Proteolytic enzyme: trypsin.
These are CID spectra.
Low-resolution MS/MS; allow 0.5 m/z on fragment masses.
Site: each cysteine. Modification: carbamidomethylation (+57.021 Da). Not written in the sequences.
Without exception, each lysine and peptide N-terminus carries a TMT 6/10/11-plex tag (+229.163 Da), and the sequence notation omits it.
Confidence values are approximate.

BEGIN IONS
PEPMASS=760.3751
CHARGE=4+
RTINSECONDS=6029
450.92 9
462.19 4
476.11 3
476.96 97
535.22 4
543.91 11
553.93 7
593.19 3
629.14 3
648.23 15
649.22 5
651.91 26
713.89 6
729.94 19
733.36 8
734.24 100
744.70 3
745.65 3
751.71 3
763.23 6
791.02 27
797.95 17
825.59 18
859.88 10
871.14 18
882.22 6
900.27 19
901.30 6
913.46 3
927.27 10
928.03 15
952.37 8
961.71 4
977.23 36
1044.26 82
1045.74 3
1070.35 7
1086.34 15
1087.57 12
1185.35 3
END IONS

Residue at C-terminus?
Arginine, written R.

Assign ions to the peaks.
462.19 -> y3 +TWR, 648.23 -> y5 +GE, 763.23 -> y6 +D, 900.27 -> y7 +H, 450.92 -> y7²⁺, 1086.34 -> y8 +W, 543.91 -> y8²⁺, 1185.35 -> y9 +V, 729.94 -> y11²⁺ +CL, 1044.26 -> y17²⁺, 734.24 -> y18³⁺ +D, 952.37 -> b4, 476.96 -> b4²⁺, 553.93 -> b6²⁺ +PG, 651.91 -> b8²⁺ +PV, 791.02 -> b10²⁺ +YD, 871.14 -> b11²⁺ +C, 927.27 -> b12²⁺ +L, 977.23 -> b13²⁺ +V, 797.95 -> b16³⁺ +WHD, 882.22 -> y7-H2O, 733.36 -> b2-NH3 or b9²⁺, 859.88 -> y13-H2O²⁺ or b18³⁺, 649.22 -> y5 13C, 901.30 -> y7 13C

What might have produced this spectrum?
{"KYSDPGPVYDCLVWHDGETWR": "very strong, 99%"}

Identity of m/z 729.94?
m/z 729.94 = y11²⁺; the last 11 residues (CLVWHDGETWR), charge 2+.

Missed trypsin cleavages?
After K1; 1 in total.